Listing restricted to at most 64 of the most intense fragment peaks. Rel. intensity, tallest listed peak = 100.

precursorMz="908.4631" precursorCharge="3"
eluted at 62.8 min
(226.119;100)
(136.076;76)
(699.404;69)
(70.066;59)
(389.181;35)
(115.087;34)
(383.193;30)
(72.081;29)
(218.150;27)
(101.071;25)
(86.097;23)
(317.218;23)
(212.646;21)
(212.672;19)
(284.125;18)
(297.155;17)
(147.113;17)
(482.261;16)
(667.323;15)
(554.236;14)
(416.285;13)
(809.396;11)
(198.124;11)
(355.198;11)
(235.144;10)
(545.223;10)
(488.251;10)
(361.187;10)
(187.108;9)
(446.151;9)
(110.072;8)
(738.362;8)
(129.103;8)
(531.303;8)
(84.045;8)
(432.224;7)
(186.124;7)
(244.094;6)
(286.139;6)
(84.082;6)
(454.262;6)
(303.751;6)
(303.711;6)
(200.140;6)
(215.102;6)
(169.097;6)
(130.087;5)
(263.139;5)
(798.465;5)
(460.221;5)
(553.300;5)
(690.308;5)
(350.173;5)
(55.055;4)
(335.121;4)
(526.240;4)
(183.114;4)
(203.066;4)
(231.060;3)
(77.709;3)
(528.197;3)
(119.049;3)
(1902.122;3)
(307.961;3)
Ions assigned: 147.11 y1, 218.15 y2, 317.22 y3, 416.29 y4, 699.40 y7, 798.47 y8, 215.10 b2, 286.14 b3, 554.24 b5, 667.32 b6, 738.36 b7, 809.40 b8, 129.10 y1-H2O, 130.09 y1-NH3, 200.14 y2-H2O, 488.25 b10-H2O++, 187.11 a2, 526.24 a5, 169.10 int AP, 198.12 int PQ-CO, 203.07 int SD, 226.12 int PQ, 231.06 int DD, 235.14 int YV-CO, 244.09 int DQ, 263.14 int YV, 284.13 int PAD, 297.16 int APQ, 350.17 int YVS, 383.19 int VPAD, 389.18 int PQY, 446.15 int SDDQ, 460.22 int APQY, 482.26 int PADVV, 553.30 int PADVVA, 690.31 int PQYVSD, 70.07 imm P, 72.08 imm V, 84.05 imm Q-NH3, 84.08 imm K-NH3, 86.10 imm L/I, 101.07 imm Q, 110.07 imm H, 136.08 imm Y
Proposed sequence: DVAMHIAAIAPQYVSDDQVPADVVAK (very likely, 90%)
PTMs: none
Calculated monoisotopic mass: 2722.3636 Da
Matched intensity: 82%
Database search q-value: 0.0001
Species: Fructobacillus tropaeoli

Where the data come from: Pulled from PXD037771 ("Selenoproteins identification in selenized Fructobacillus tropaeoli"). The specimen is from Fructobacillus tropaeoli. The sample: strain: CRL 2034; material: cell-free extract; medium: MRSf; time: 24 h growth; extract: size-exclusion chromatography selenium peak fraction, trypsin digest. Protease for the digest: trypsin. Fragmentation was carried out by HCD, with Q Exactive HF as the instrument.